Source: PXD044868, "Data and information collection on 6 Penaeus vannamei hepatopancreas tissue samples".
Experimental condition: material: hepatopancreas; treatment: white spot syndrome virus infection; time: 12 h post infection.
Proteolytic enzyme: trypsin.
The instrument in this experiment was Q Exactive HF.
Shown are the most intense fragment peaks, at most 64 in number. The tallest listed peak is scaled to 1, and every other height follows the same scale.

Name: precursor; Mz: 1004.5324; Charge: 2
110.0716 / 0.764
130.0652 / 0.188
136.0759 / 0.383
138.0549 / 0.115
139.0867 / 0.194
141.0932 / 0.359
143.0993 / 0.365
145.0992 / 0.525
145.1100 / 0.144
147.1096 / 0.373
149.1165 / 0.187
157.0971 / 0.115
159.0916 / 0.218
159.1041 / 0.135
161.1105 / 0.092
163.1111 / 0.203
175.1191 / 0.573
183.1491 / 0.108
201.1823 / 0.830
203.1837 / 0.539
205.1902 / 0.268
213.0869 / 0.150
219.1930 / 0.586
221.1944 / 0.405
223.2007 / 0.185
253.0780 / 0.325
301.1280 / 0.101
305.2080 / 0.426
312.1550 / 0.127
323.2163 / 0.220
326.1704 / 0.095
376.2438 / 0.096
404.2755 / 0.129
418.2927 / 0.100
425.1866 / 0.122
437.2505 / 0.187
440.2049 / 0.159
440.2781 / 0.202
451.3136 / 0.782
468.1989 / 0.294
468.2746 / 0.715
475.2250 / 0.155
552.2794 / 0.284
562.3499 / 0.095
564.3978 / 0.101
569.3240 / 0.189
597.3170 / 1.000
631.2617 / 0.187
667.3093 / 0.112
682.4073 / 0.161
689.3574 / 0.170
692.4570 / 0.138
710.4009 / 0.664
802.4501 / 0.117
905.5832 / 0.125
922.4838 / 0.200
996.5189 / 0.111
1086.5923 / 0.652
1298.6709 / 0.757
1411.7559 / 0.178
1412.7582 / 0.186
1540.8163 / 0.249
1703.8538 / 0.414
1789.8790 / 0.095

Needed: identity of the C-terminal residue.
The residue is arginine (R).

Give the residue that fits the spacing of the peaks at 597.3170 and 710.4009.
Observed 113.0839, residue mass 113.0841, matched to leucine or isoleucine (L/I).

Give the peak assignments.
136.0759	Imm-Y
175.1191	y_1
326.1704	int LPD
440.2781	a_1
468.2746	b_1
475.2250	y_4
569.3240	a_2
597.3170	b_2
682.4073	a_3
689.3574	y_6
710.4009	b_3
802.4501	y_7
922.4838	b_5
1086.5923	y_10
1298.6709	y_12
1411.7559	y_13
1412.7582	y_13 isotope
1540.8163	y_14

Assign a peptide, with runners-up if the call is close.
[+304.2054]-YELPDGQVITIGNER
Confidence: 0.99

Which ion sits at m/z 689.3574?
m/z 689.3574 is due to y_6, that is, the last 6 residues (TIGNER), charge 1+.

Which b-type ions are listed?
b1, b2, b3 and b5.

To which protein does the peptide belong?
Tyrosine decarboxylase (A0A8F6U9R9), residues 644 to 658 (shared; other genes: 109).